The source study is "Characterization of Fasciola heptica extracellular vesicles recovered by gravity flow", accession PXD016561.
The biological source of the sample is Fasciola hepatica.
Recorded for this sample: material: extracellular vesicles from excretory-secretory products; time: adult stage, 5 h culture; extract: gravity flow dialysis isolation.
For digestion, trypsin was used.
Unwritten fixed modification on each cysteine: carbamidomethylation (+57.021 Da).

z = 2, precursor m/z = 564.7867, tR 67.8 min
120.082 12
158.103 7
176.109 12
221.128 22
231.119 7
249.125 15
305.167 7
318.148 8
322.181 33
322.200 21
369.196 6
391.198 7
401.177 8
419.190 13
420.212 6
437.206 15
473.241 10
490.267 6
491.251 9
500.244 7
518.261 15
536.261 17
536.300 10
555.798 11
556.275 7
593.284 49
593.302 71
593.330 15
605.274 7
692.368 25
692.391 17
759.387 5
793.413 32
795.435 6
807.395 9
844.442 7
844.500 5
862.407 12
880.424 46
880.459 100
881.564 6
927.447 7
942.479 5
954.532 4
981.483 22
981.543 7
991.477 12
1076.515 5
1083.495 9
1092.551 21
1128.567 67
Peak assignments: y_2+ +FR at 322.181, y_7+ at 793.413, y_8+ +S at 880.459, y_9+ +T at 981.483, y_9++ at 491.251, b_2+ +FT at 249.125, b_4+ +ST at 437.206, b_5+ +V at 536.261, b_6+ +G at 593.302, b_7+ +V at 692.368, b_8+ +D at 807.395, y_2-NH3+ at 305.167, b_3-H2O+ at 318.148, b_4-H2O+ at 419.190, b_5-H2O+ at 518.261, a_2+ at 221.128, precursor-NH3++ at 556.275, immonium F at 120.082
Top candidate: FTSTVGVDFR
Certainty: confident
Calculated monoisotopic mass: 1127.5611 Da | Precursor mass error: -2.0 ppm | Share of listed intensity explained: 50% | Observed mass: 1127.559 Da